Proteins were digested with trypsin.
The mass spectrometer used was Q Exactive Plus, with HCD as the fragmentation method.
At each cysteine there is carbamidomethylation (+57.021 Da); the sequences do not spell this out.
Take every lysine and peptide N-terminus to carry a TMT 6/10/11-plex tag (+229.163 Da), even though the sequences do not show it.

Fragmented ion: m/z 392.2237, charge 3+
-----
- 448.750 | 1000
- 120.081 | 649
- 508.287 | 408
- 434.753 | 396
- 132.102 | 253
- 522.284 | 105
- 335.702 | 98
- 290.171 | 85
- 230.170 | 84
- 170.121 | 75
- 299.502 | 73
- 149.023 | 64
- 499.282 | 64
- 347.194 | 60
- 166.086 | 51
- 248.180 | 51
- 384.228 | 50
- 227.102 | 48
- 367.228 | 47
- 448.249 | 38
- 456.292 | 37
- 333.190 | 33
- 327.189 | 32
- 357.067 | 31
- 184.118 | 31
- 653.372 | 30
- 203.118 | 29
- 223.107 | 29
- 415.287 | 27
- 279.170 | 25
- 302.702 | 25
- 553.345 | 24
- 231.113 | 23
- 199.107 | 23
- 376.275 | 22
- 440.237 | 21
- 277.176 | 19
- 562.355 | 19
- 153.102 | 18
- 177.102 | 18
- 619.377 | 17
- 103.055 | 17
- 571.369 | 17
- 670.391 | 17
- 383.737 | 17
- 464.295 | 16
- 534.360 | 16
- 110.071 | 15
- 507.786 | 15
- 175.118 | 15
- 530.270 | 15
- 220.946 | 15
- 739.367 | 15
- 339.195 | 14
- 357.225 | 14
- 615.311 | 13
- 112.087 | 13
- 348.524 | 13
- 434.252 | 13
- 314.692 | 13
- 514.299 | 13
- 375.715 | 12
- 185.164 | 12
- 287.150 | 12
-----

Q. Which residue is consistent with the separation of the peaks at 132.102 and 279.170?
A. Observed difference: 147.068. Matching residue: phenylalanine (F). Residue mass: 147.068.

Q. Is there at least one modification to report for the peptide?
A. None to report.

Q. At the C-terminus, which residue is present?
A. The residue is leucine or isoleucine (L/I).

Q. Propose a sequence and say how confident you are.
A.
- HFRPEFL (98%)

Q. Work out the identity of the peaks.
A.
ion	m/z
imm H	110.07
imm R-17	112.09
imm F	120.08
y1	132.10
b1(2+)	184.12
PE-28 internal	199.11
PE internal	227.10
tag ion	230.17
y2	279.17
b3-17(2+)	327.19
b3(2+)	335.70
b1	367.23
b4-17(2+)	375.72
b4(2+)	384.23
b5-17(2+)	440.24
b5(2+)	448.75
b2	514.30
b6(2+)	522.28
FRPE internal	530.27
b3-17	653.37
b3	670.39

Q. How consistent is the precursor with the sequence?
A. Calculation gives m/z 392.2239, hence an error of -0.4 ppm.

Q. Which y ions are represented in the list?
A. y1 and y2.

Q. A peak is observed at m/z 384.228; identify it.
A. m/z 384.228 is identified as b4(2+), representing the first 4 residues (HFRP), charge 2+.

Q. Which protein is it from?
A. Chaperone protein ClpB (clpB, A0ABX6NDD3), residues 762 to 768.